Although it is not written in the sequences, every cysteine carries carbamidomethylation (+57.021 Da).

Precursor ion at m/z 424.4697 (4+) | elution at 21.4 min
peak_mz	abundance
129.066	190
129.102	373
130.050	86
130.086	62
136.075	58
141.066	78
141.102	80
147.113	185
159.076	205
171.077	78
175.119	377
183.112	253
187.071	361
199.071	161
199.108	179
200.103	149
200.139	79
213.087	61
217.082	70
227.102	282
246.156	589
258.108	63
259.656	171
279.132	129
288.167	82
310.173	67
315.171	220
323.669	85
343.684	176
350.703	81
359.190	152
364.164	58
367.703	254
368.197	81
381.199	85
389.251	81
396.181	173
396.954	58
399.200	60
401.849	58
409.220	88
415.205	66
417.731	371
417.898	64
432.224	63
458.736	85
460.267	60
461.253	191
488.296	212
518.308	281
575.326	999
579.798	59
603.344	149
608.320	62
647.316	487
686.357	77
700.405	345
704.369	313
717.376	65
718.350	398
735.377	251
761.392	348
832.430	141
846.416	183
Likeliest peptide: QVLHGEAQAGESK[GG]AR, 99%
Modified residues: a diglycine remnant of ubiquitin on K13
Theoretical neutral mass: 1693.8496 Da
Mass error: +0.1 ppm
Protein's organism: Mus musculus
Peak annotations: 175.119 is y(1) +R, 246.156 is y(2) +A, 488.296 is y(3) +K[GG], 575.326 is y(4) +S, 288.167 is y(4)^2+, 704.369 is y(5) +E, 761.392 is y(6) +G, 381.199 is y(6)^2+, 832.430 is y(7) +A, 735.377 is b(7), 368.197 is b(7)^2+, 432.224 is b(8)^2+ +Q, 686.357 is y(5)-H2O, 343.684 is y(5)-H2O^2+, 460.267 is b(4)-H2O, 461.253 is b(4)-NH3, 647.316 is b(6)-NH3, 323.669 is b(6)-H2O^2+, 717.376 is b(7)-H2O, 718.350 is b(7)-NH3, 359.190 is b(7)-H2O^2+, 846.416 is b(8)-NH3, 458.736 is b(9)-H2O^2+, 200.139 is a(2), 129.066 is int AG, 159.076 is int GE-CO, 187.071 is int GE, 199.071 is int ES-H2O, 200.103 is int AQ, 217.082 is int ES, 258.108 is int GEA

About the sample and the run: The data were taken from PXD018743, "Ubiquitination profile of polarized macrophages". Organism of origin: Mus musculus. Recorded for this sample: material: macrophages; treatment: vehicle (PBS); extract: K-ε-GG ubiquitin remnant peptide enrichment. Digestion protease: trypsin. Measured on Q Exactive (HCD).